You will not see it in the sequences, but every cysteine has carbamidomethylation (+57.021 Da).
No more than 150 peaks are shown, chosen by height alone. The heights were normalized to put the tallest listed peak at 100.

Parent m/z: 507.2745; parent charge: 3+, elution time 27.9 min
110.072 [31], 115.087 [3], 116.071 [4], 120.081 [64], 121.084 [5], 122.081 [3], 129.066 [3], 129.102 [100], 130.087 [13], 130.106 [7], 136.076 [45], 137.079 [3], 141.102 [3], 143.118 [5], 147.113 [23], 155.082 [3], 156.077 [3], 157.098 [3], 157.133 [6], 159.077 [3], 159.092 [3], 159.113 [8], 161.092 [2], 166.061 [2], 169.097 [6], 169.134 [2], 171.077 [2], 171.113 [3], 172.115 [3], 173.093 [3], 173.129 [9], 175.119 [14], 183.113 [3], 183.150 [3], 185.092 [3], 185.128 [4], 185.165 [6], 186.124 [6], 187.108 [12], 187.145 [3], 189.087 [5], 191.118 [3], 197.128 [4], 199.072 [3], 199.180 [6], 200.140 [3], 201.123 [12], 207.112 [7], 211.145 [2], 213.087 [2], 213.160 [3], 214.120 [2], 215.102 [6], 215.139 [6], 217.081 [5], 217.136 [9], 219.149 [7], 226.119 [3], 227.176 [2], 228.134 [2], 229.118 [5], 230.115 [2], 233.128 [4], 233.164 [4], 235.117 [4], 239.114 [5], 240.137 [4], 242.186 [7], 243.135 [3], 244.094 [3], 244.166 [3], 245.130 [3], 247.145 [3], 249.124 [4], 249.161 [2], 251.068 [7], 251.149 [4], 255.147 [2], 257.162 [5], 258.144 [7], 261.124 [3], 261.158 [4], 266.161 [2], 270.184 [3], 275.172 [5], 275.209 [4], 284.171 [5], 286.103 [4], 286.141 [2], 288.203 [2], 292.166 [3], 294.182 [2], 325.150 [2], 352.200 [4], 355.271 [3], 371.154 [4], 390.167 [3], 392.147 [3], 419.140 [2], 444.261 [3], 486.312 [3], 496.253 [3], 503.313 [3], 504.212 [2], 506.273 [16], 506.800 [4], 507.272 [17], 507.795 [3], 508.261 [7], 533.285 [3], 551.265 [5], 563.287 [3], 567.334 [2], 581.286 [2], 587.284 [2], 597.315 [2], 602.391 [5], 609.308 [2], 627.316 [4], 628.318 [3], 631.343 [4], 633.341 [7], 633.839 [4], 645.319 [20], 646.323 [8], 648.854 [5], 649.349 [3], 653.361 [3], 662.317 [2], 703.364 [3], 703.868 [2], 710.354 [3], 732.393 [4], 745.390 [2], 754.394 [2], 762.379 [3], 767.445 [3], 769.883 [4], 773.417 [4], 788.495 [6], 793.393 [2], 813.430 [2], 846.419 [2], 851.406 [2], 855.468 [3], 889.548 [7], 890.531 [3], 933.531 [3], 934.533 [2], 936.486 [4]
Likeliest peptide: VDTSDLTSVVEVKK (probable)
PTMs: none | Elemental formula: C65H114N16O25 | Theoretical neutral mass: 1518.8141 Da | Error: -8.2 ppm | Intensity explained: 21% | Protein: Serine/arginine repetitive matrix protein 1 (PMEA_00016901, A0AAU9VNL4) | Residues the ladder does not order: V1-D2, T3-L6, S8-V9, E11-V12
Fragment assignments:
129.102 → y1-H2O
147.113 → y1
130.087 → y1-NH3
187.108 → a2
130.106 → y1-H2O 13C
889.548 → y8
215.102 → b2
788.495 → y7
602.391 → y5
275.209 → y2
503.313 → y4
653.361 → y12++

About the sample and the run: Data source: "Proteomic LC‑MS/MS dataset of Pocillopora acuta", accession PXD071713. The sample analysed here came from Pocillopora acuta. Recorded for this sample: material: whole larvae (pool of 10); time: planula larva. The digestion used trypsin. Data were collected with HCD fragmentation on Q Exactive HF.